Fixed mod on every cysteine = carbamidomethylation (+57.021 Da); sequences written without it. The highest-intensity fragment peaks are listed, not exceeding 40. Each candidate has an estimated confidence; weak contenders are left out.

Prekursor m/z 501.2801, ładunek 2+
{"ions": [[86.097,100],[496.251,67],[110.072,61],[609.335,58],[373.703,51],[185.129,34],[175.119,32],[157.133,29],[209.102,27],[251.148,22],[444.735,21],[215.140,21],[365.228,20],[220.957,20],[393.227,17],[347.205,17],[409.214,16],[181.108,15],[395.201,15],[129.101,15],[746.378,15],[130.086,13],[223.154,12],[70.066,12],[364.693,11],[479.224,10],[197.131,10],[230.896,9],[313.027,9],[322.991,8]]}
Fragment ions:
ion	m/z
Imm-L/I	86.097
Imm-H	110.072
a2	157.133
y1	175.119
internal AH-28	181.108
b2	185.129
internal AH	209.102
internal LT	215.140
y6-18(2+)	364.693
a4	365.228
y6(2+)	373.703
b4	393.227
y3	395.201
y7(2+)	409.214
y8(2+)	444.735
y4-17	479.224
y4	496.251
y5	609.335
Top hit: LAAHLTGYR (confident, 99%)
PTMs: none | Theoretical neutral mass: 1000.5454 Da | Share of listed intensity explained: 79% | Species: Streptococcus pneumoniae | Stretches of unproven order: G7-Y8

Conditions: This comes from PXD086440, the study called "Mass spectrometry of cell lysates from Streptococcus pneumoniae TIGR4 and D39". The study's record names Streptococcus pneumoniae TIGR4 and Streptococcus pneumoniae D39. Proteins were digested with trypsin. Source instrument: Q Exactive HF.